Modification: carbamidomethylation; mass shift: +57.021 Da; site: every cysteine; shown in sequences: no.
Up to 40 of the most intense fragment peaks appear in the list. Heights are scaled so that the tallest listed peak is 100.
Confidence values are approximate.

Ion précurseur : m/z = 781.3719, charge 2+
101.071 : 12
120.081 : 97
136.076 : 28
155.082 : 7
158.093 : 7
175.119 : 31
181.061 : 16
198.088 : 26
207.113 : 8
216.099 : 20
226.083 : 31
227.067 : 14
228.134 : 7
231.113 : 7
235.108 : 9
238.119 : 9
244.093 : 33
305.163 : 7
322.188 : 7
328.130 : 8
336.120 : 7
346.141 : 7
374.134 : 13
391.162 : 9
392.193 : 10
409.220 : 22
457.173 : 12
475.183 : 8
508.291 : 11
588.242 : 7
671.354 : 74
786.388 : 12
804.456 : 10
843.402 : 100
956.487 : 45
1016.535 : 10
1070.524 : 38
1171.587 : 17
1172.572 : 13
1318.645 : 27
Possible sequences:
1. QDFTNLGDYVSFR [99%]
Modified residues: none
Formula: C70H100N18O23
Monoisotopic mass: 1560.7209 Da
Explained intensity: 84%
Residues the ladder does not order: Q1-D2, G7-D8
Fragment annotation: 175.119: y1 +R, 322.188: y2 +F, 409.220: y3 +S, 508.291: y4 +V, 671.354: y5 +Y, 843.402: y7 +GD, 956.487: y8 +L, 1070.524: y9 +N, 1171.587: y10 +T, 1318.645: y11 +F, 244.093: b2 +QD, 391.162: b3 +F, 158.093: y1-NH3, 305.163: y2-NH3, 392.193: y3-NH3, 226.083: b2-H2O, 227.067: b2-NH3, 374.134: b3-NH3, 475.183: b4-NH3, 588.242: b5-H2O, 101.071: a1, 216.099: a2, 207.113: internal SF-CO, 228.134: internal NL, 235.108: internal SF, 336.120: internal GDY, 120.081: immonium F, 136.076: immonium Y

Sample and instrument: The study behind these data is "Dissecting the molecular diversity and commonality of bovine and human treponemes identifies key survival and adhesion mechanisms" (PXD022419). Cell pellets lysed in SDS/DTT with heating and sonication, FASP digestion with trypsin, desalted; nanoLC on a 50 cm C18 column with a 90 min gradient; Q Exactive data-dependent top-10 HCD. Sample conditions: organism: Treponema sp. T19; material: cell pellet. The peptides result from digestion with trypsin. Spectra were acquired on Q Exactive.